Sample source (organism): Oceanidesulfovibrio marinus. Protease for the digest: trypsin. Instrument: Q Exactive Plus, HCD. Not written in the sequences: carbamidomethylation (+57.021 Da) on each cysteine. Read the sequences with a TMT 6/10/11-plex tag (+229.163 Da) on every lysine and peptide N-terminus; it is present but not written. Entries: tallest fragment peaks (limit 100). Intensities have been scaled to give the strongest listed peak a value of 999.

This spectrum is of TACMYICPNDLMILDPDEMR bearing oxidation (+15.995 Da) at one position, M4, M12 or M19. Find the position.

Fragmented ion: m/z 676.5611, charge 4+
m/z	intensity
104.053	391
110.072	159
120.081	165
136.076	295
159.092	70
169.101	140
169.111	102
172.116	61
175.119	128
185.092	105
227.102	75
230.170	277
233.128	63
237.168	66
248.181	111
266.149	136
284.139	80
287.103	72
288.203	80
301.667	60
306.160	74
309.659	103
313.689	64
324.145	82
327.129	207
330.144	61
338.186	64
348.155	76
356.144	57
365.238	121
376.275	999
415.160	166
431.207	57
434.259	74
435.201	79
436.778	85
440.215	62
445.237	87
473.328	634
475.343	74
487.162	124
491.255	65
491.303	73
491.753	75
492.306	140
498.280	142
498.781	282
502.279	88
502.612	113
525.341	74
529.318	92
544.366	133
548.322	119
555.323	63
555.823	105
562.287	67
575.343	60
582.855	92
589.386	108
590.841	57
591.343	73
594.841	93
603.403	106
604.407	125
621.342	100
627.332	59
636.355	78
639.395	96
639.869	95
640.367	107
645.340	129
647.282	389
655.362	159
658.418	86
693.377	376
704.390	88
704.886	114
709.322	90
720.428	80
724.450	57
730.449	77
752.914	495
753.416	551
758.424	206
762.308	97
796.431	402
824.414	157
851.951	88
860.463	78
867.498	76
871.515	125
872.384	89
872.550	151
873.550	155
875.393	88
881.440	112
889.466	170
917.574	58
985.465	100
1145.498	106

Modification at M4 explains b(4)+ at 709.322, b(6)+ at 985.465 and b(7)+ at 1145.498; modification at M12 does not. Take y(5)+ at 647.282, b(6)+ at 985.465 and b(7)+ at 1145.498: this evidence fits M4 and not M19. The peptide is TACM[+15.9949]YICPNDLMILDPDEMR; the site is M4.

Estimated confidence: 99%
Assignments:
ion	m/z
y(1)+ +R	175.119
y(2)+ +M	306.160
y(3)+ +E	435.201
y(5)+ +PD	647.282
y(5)++	324.145
y(6)+ +D	762.308
y(7)+ +L	875.393
b(3)+ +TAC	562.287
b(4)+ +M[+15.9949]	709.322
b(5)+ +Y	872.384
b(6)+ +I	985.465
b(7)+ +C	1145.498
immonium M	104.053
immonium Y	136.076
intact tag	230.170